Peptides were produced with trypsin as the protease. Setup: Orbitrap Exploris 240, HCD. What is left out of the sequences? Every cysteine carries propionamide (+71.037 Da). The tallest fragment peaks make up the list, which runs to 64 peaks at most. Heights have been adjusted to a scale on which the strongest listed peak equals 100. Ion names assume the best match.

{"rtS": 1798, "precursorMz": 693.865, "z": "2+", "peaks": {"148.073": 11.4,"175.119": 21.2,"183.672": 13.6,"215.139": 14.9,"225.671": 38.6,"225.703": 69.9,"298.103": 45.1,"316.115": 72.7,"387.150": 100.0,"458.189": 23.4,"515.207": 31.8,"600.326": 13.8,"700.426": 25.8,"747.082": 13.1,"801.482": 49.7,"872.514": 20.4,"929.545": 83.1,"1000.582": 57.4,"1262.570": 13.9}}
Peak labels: [(175.119, "y1"), (215.139, "TI internal"), (298.103, "b3-18"), (316.115, "b3"), (387.150, "b4"), (458.189, "b5"), (515.207, "b6"), (700.426, "y6"), (801.482, "y7"), (872.514, "y8"), (929.545, "y9"), (1000.582, "y10")]
Candidates, best first:
#1 [Formyl]-GTEAAGATIVEAIR | 0.90
Modifications: formylation on the N-terminus | Calculated mass: 1385.7151 Da | Intensity explained: 76% | Cleavages seen: 7 of 13 | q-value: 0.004 | Precursor neutral mass: 1385.715 Da